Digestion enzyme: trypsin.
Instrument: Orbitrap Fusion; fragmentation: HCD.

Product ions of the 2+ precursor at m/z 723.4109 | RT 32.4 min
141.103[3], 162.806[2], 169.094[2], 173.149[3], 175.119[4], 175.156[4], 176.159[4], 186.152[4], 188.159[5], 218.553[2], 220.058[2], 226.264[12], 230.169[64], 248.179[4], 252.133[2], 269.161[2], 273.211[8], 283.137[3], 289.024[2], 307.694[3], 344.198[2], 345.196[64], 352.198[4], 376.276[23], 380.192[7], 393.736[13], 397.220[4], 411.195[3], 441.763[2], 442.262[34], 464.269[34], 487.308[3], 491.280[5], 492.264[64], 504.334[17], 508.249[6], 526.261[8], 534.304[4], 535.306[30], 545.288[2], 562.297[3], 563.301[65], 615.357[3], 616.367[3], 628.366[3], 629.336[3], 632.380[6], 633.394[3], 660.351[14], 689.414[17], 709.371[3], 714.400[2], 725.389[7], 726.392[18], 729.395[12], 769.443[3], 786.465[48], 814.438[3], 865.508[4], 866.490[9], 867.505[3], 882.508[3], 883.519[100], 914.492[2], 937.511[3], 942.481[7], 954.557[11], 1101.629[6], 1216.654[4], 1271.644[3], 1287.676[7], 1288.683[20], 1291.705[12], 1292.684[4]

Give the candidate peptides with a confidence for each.
[TMT6plex]-DFAPPGQQK[TMT6plex] (confident, 99%)

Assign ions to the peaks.
376.276 -> y1, 504.334 -> y2, 689.414 -> y4, 786.465 -> y5, 393.736 -> y5^2, 883.519 -> y6, 442.262 -> y6^2, 954.557 -> y7, 1101.629 -> y8, 345.196 -> b1, 492.264 -> b2, 563.301 -> b3, 660.351 -> b4, 814.438 -> b6, 942.481 -> b7, 487.308 -> y2-NH3, 615.357 -> y3-NH3, 769.443 -> y5-NH3, 866.490 -> y6-NH3, 545.288 -> b3-H2O, 464.269 -> a2, 535.306 -> a3, 914.492 -> a7, 714.400 -> parent-H2O^2, 252.133 -> int. PPG, 283.137 -> int. PGQ, 380.192 -> int. PPGQ, 411.195 -> int. PGQQ, 508.249 -> int. PPGQQ, 230.169 -> whole tag

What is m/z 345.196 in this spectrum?
The peak at m/z 345.196 is b1: the first residue (D), charge 1+.